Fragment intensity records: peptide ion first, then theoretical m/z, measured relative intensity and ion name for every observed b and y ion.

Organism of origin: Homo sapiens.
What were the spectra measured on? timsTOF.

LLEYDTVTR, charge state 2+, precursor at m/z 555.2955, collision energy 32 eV
-----
227.175|10 [b2]
276.167|18 [y2]
356.218|5 [b3]
375.235|10 [y3]
476.283|21 [y4]
591.310|16 [y5]
634.308|27 [b5]
754.373|45 [y6]
883.416|100 [y7]
996.500|19 [y8]
-----

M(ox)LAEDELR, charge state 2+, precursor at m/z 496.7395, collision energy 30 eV
-----
261.127|22 [b2]
288.203|9 [y2]
332.164|10 [b3]
417.246|20 [y3]
532.273|63 [y4]
661.315|60 [y5]
705.276|11 [b6]
732.352|100 [y6]
818.360|12 [b7]
845.436|22 [y7]
-----

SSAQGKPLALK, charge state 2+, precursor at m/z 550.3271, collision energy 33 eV
-----
260.197|23 [y2]
331.234|12 [y3]
374.167|19 [b4]
444.318|3 [y4]
541.371|100 [y5]
559.283|13 [b6]
656.336|22 [b7]
669.466|35 [y6]
726.487|87 [y7]
769.420|14 [b8]
840.457|26 [b9]
854.546|12 [y8]
925.583|12 [y9]
953.541|2 [b10]
-----

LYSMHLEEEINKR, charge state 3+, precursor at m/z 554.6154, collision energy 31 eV
-----
417.257|76 [y3]
502.231|62 [b8^2]
530.341|6 [y4]
584.309|100 [y9^2]
632.286|94 [b5]
649.830|55 [y10^2]
659.383|31 [y5]
693.346|40 [y11^2]
774.877|48 [y12^2]
788.426|99 [y6]
917.469|53 [y7]
1030.553|36 [y8]
-----

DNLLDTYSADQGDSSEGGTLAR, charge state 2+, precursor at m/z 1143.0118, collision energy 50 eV
-----
343.161|46 [b3]
456.245|100 [b4]
571.272|35 [b5]
574.331|80 [y6]
672.320|37 [b6]
703.373|36 [y7]
790.405|25 [y8]
835.383|43 [b7]
877.437|40 [y9]
922.415|76 [b8]
992.464|28 [y10]
993.452|19 [b9]
1049.486|25 [y11]
1108.479|35 [b10]
1177.544|34 [y12]
1292.571|27 [y13]
1293.559|44 [b12]
1408.586|32 [b13]
1450.641|35 [y15]
1495.618|14 [b14]
-----

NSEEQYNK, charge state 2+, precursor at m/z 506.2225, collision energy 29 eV
-----
424.219|9 [y3]
460.167|68 [b4]
552.278|68 [y4]
681.320|100 [y5]
810.363|39 [y6]
897.395|64 [y7]
-----

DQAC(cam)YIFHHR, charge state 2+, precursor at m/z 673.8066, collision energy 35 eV
-----
312.178|63 [y2]
315.130|52 [b3]
449.237|52 [y3]
475.161|75 [b4]
596.305|100 [y4]
638.224|51 [b5]
709.389|51 [y5]
751.308|23 [b6]
872.453|77 [y6]
898.376|38 [b7]
1032.483|11 [y7]
1103.520|26 [y8]
-----

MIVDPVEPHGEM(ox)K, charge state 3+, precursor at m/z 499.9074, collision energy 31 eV
-----
357.666|95 [y6^2]
423.191|67 [y3]
480.212|78 [y4]
577.761|91 [y10^2]
714.324|100 [y6]
843.367|84 [y7]
942.435|68 [y8]
-----

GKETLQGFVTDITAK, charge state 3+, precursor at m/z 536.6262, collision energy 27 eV
-----
432.282|59 [y4]
547.309|86 [y5]
648.356|100 [y6]
714.378|77 [b7]
747.425|60 [y7]
861.446|69 [b8]
894.493|59 [y8]
-----

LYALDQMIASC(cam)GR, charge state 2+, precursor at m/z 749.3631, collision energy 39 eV
-----
277.155|62 [b2]
348.192|55 [b3]
550.240|54 [y5]
794.365|61 [y7]
922.423|100 [y8]
1037.450|42 [y9]
1221.571|56 [y11]
-----

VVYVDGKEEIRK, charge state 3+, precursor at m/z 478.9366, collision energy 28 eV
-----
199.144|21 [b2]
401.743|27 [y6^2]
416.298|34 [y3]
430.253|29 [y7^2]
487.767|60 [y8^2]
537.301|26 [y9^2]
545.341|17 [y4]
618.833|100 [y10^2]
668.367|36 [y11^2]
674.383|35 [y5]
802.478|14 [y6]
859.500|24 [y7]
974.527|18 [y8]
1073.595|30 [y9]
-----